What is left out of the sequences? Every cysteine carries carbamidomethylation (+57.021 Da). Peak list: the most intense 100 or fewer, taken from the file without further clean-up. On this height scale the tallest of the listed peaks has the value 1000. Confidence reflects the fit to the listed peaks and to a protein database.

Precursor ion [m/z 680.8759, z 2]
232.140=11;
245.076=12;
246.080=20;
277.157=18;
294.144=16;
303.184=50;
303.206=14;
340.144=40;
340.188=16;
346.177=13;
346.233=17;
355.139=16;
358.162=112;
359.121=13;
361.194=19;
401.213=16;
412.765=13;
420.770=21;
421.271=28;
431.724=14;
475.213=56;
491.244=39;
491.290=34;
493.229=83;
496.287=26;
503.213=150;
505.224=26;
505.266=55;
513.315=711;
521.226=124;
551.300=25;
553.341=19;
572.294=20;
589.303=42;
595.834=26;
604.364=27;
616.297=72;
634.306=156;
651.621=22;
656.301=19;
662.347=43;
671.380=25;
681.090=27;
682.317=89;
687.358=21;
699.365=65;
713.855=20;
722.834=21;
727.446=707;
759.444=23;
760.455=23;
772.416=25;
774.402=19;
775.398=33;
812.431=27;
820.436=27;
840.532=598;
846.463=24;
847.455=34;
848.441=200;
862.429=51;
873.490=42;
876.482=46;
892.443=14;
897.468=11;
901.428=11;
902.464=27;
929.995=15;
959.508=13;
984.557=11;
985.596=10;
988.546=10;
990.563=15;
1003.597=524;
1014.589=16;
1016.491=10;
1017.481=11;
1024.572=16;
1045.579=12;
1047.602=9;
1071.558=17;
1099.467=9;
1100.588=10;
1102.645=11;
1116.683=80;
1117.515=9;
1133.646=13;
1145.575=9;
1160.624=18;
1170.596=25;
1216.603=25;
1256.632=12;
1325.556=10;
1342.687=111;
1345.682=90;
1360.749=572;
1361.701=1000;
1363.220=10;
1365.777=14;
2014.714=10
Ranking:
1. EDLYLK(+86.04)PIQR	90%
Modified residues: hydroxyisobutyrylation on K6 | Elemental formula: C62H101N15O19 | Error: -1.9 ppm | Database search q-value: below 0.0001 | Taxon: Mus musculus | Observed mass: 1359.737 Da | Stretches of unproven order: E1-D2, P7-R10
Marked peaks: y4 (513.315), y5 (727.446), y6 (840.532), precursor (1360.749), y7 (1003.597), b6 (848.441), b5 (634.306), b4-H2O (503.213), b4 (521.226), b3 (358.162), a4 (493.229), y8 (1116.683), b5-H2O (616.297), internal DLYL (505.266), internal YLK(+86.04) (491.290), y4-NH3 (496.287), y6++ (420.770), internal LY (277.157), b2 (245.076)

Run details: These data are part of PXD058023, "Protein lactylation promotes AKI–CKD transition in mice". The biological source of the sample is Mus musculus. Sample conditions: material: kidney. Enzyme: trypsin. The measurements were made on timsTOF Pro. Fragments with a clear isotope pattern were recalculated as singly charged ions.